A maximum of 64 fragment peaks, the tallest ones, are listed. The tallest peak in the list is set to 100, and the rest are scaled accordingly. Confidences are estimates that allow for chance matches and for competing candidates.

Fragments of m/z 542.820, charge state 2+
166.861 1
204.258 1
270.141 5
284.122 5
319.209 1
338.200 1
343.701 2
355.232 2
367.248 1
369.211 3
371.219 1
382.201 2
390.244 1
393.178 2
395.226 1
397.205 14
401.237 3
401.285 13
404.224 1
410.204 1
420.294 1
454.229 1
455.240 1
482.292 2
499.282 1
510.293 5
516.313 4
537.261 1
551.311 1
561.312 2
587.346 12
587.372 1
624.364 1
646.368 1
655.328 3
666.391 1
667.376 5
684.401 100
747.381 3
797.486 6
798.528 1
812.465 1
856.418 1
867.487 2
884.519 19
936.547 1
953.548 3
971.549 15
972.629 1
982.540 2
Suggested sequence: LSSLPADLLR (confidence 99%)
Elemental formula: C48H85N13O15; Calculated mass: 1083.6288 Da; Cleavages seen: 7 of 9; Neutral mass: 1083.625 Da; Order not shown by the fragments: L8-R10
Peak annotations:
mz,ion
684.40,y6
884.52,y8
971.55,y9
397.21,internal LPAD
401.29,y3
587.35,y5
797.49,y7
510.29,internal PADLL
270.14,b3-H2O
667.38,y6-NH3
284.12,internal PAD
516.31,y4
953.55,y9-H2O
369.21,internal SLPA
401.24,b4
867.49,y8-NH3
390.24,y7-H2O 2+
499.28,y4-NH3
551.31,b6-H2O
666.39,y6-H2O

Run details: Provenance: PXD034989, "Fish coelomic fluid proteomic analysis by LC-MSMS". The protein sample was treated with trypsin for digestion. For these measurements the instrument was timsTOF Pro.